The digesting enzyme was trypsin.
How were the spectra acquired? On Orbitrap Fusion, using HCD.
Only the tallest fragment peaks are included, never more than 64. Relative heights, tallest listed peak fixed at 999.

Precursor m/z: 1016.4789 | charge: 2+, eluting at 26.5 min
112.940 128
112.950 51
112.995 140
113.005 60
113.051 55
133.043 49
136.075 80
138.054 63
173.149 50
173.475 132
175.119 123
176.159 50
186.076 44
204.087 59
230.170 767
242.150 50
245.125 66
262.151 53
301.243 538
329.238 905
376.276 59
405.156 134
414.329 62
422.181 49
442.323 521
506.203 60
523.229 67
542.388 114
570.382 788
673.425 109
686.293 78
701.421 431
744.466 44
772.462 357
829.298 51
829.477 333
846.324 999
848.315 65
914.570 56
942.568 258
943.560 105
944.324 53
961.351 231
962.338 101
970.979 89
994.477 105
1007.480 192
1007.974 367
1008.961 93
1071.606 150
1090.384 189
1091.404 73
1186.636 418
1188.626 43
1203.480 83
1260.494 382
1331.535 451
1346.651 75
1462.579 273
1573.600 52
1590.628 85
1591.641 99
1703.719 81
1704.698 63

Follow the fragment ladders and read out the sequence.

With a charge of 2+, the precursor at m/z 1016.4789 amounts to 2030.943 Da as a neutral molecule.

y ladder, read from the C-terminal end, beginning with water plus a proton (19.018):
y1 175.119: +156.101 = R
y2 262.151: +87.032 = S
y3 422.181: +160.030 = C(+57.02)
y4 523.229: +101.048 = T
y5 686.293: +163.064 = Y
y6 846.324: +160.031 = C(+57.02)
y7 961.351: +115.027 = D
y8 1090.384: +129.033 = E
y9 1203.480: +113.096 = L/I
y10 1260.494: +57.014 = G
y11 1331.535: +71.041 = A
y12 1462.579: +131.044 = M
y13 1590.628: +128.049 = Q
y14 1703.719: +113.091 = L/I
Spacing between the final y ion and MH+: 328.23 = V with the terminal +229.16

b ions read from the N-terminal end; the starting point is a proton (1.007):
b1 329.238: +328.231 = V with the terminal +229.16
b2 442.323: +113.085 = L/I
b3 570.382: +128.059 = Q
b4 701.421: +131.039 = M
b5 772.462: +71.041 = A
b6 829.477: +57.015 = G
b7 942.568: +113.091 = L/I
b8 1071.606: +129.038 = E
b9 1186.636: +115.030 = D

The match is [TMT6plex]-VLQMAGIEDC[Carbamidomethyl]YTC[Carbamidomethyl]SR (calculated mass 2030.943 Da). Caveat: nothing in these steps tells L from I.

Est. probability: 99%
Identified fragments:
  846.32 y6
  329.24 b1
  570.38 b3
  230.17 whole tag
  301.24 a1
  442.32 b2
  1331.54 y11
  701.42 b4
  1186.64 b9
  1260.49 y10
  1007.97 p-NH3 2+
  772.46 b5
  829.48 b6
  1462.58 y12
  942.57 b7
  961.35 y7
  1007.48 p-H2O 2+
  1090.38 y8
  1071.61 b8
  405.16 y3-NH3
  175.12 y1
  542.39 a3
  673.43 a4
  1591.64 y13 13C
  1590.63 y13
  1203.48 y9
  1703.72 y14
  136.08 immonium Y
  686.29 y5
  523.23 y4
  245.13 y2-NH3
  414.33 a2
  506.20 y4-NH3
  914.57 a7
  944.32 y7-NH3
  262.15 y2
  1573.60 y13-NH3
  829.30 y6-NH3
  242.15 internal LQ
  133.04 immonium C(cam)
  422.18 y3
  744.47 a5